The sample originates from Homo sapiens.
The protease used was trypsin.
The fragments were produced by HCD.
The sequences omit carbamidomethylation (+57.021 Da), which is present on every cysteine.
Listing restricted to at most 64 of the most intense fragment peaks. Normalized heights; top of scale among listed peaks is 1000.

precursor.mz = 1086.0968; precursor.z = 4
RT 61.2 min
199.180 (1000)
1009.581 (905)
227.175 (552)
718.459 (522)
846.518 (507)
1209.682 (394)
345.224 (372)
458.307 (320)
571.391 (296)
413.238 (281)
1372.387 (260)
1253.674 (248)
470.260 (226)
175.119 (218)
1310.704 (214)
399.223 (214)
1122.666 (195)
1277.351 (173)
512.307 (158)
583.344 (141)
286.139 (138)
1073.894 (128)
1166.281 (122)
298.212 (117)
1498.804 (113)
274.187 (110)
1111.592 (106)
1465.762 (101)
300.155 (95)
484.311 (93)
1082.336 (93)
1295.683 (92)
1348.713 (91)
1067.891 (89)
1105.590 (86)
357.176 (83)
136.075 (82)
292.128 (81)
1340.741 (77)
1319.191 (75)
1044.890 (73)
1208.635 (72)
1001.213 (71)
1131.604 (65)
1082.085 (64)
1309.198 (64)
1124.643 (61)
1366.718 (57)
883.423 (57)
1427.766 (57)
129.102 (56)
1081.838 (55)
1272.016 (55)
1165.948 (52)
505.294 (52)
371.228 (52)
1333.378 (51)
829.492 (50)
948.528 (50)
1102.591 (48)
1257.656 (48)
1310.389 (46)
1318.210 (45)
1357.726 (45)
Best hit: LIADVAPSAIRENDIKSYFGRKVAIDASMSIYQFLIAVR
Confidence in the match: 90%
Lower-ranked matches: -
Elemental formula: C197H318N52O56S; Calculated mass: 4340.3355 Da; Precursor neutral mass: 4340.358 Da
Identified fragments: 136.08 is immonium Y | 175.12 is y1 | 199.18 is a2 | 227.18 is b2 | 274.19 is y2 | 286.14 is internal ADV | 292.13 is internal YQ | 298.21 is b3 | 300.16 is internal IAD | 345.22 is y3 | 357.18 is internal ADVA | 399.22 is internal IADV | 413.24 is b4 | 458.31 is y4 | 484.31 is a5 | 505.29 is y8++ | 512.31 is b5 | 571.39 is y5 | 583.34 is b6 | 718.46 is y6 | 829.49 is y7-NH3 | 846.52 is y7 | 1001.21 is b28+++ | 1009.58 is y8 | 1044.89 is b29+++ | 1073.89 is b30+++ | 1081.84 is p-NH3++++ | 1082.09 is p-NH3++++ isotope | 1082.34 is p-NH3++++ 2nd isotope | 1111.59 is b31+++ | 1122.67 is y9 | 1165.95 is b32+++ | 1166.28 is b32+++ isotope | 1208.64 is b33+++ | 1253.67 is y33+++ | 1257.66 is b34+++ | 1277.35 is y34+++ | 1309.20 is y23-H2O++ | 1318.21 is y23++ | 1340.74 is y11 | 1348.71 is y36+++ | 1372.39 is y37+++ | 1427.77 is y12 | 1465.76 is b14 | 1498.80 is y13